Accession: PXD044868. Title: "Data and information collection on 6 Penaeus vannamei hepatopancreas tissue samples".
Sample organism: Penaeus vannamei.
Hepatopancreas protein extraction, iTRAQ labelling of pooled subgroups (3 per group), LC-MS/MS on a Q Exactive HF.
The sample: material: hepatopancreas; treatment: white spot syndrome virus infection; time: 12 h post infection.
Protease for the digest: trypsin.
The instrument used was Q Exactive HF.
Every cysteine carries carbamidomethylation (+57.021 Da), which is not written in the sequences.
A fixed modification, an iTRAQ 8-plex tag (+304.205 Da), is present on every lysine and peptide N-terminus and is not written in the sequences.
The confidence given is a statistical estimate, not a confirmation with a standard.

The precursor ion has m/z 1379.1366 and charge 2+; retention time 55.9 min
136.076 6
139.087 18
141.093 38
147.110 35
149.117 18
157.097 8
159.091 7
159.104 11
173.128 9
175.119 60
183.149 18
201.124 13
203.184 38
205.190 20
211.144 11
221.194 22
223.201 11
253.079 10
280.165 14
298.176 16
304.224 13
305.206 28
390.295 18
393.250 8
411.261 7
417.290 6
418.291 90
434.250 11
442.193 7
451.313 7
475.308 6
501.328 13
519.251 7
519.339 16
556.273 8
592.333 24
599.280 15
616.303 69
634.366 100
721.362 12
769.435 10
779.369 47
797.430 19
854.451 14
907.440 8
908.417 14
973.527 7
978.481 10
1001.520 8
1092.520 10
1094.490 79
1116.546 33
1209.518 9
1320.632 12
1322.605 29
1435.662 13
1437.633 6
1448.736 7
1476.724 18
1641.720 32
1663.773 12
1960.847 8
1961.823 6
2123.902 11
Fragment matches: {"136.08": "imm(Y)", "159.09": "imm(W)", "175.12": "y1", "390.30": "a1", "418.29": "b1", "442.19": "PGATD internal", "501.33": "b2-H2O", "519.25": "y5", "519.34": "b2", "599.28": "y6-NH3", "616.30": "y6", "634.37": "b3", "769.44": "a4", "779.37": "y7", "797.43": "b4", "854.45": "b5", "908.42": "y8", "973.53": "a6", "1001.52": "b6", "1094.49": "y9", "1116.55": "b7", "1209.52": "y10", "1320.63": "b9", "1322.61": "y11", "1435.66": "b10", "1437.63": "y12", "1641.72": "y14", "1663.77": "b12", "1960.85": "y17", "2123.90": "y18"}
Candidate: LTDYGFDGFDLDWEYPGATDR
Certainty: 99%
Modified residues: only the fixed ones
Formula: C119[13C]7H173N28[15N]O41
Backbone bonds with an ion: 16 of 20
Measured neutral mass: 2756.259 Da
Cleavage: one end was not made by the enzyme
Residues whose order the peaks leave open: G8-F9, G17-D20